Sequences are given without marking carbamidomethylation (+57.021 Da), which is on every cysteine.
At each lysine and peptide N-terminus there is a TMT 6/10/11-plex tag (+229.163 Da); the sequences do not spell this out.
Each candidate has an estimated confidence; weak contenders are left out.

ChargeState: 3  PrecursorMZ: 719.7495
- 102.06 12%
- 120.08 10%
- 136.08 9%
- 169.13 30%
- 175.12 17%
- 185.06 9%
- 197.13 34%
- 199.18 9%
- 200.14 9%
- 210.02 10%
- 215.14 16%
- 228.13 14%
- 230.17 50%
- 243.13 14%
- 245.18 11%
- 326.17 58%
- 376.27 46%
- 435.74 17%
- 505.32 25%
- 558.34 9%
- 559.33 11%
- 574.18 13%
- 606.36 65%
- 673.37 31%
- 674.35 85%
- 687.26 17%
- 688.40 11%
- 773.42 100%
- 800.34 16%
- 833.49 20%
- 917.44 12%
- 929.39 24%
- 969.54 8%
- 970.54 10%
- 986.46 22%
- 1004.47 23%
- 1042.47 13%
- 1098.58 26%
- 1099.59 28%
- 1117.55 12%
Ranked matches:
#1 SELDVPVEILNITEK	high
PTMs: only the fixed ones; Formula: C91[13C]8H167N19[15N]2O31; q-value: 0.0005; Taxon: Mus musculus; Neutral mass: 2156.227 Da; Order not fixed by the main ion series: S1-L3, P6-V7, N11-I12
Interpreted peaks: 102.06 immonium E, 169.13 internal VP-CO, 197.13 internal VP, 200.14 internal LN-CO, 215.14 internal IT, 228.13 internal LN, 230.17 cleaved tag, 243.13 internal EL, 326.17 internal PVE, 376.27 y1, 505.32 y2, 559.33 b3, 606.36 y3, 674.35 b4, 773.42 b5, 833.49 y5, 969.54 b7, 970.54 b7 isotope, 1098.58 b8, 1099.59 b8 isotope

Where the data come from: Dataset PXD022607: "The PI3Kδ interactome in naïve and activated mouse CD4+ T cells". The origin of the sample is Mus musculus. Sample details: material: CD4+ T cell blasts; extract: streptavidin affinity purification; mixed: p110δ-AviTag vs control pull-down, unstimulated vs TCR-stimulated. The digesting enzyme was trypsin. Instrument used: Q Exactive Plus. Fragmentation used: HCD.